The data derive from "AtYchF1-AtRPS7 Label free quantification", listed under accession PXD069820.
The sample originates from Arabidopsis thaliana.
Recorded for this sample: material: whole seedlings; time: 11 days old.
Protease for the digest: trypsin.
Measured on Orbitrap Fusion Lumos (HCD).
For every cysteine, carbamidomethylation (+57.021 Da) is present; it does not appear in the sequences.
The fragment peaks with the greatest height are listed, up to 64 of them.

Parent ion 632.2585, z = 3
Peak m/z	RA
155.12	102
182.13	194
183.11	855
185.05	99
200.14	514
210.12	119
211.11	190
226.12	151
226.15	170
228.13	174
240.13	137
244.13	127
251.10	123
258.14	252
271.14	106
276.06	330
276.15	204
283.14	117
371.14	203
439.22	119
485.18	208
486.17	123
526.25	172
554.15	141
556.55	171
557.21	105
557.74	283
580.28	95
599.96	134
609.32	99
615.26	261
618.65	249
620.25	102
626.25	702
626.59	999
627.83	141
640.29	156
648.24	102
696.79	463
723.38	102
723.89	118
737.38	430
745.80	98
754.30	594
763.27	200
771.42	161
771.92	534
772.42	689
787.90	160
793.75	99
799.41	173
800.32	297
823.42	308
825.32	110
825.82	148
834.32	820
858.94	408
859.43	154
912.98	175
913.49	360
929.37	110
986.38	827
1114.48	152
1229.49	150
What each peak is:
mz,ion
200.14,a2
210.12,b2-H2O
211.11,b2-NH3
228.13,b2
244.13,int(DK)
251.10,int(SY)
258.14,y2-H2O
276.06,int(CD)
276.15,y2
371.14,b3-NH3
439.22,y3
485.18,b4-H2O
526.25,y4
554.15,int(CDYD)
556.55,y13 3+
557.74,y9 2+
615.26,y10 2+
626.25,p-H2O 3+
626.59,p-NH3 3+
640.29,y5
648.24,b5-H2O
696.79,y11 2+
745.80,y12-NH3 2+
754.30,y12 2+
763.27,b6-H2O
800.32,y6
825.32,y13-H2O 2+
825.82,y13-H2O 2+ isotope
834.32,y13 2+
929.37,y7
986.38,y8
1114.48,y9
1229.49,y10
Call: QVCDYDKGECNSYEK (firm, 99%)
PTMs: only the fixed ones
Elemental formula: C77H115N21O31S2
Mass error: +1.4 ppm
Intensity explained: 58%
Precursor neutral mass: 1893.754 Da
Residues the ladder does not order: Q1-V2, E14-K15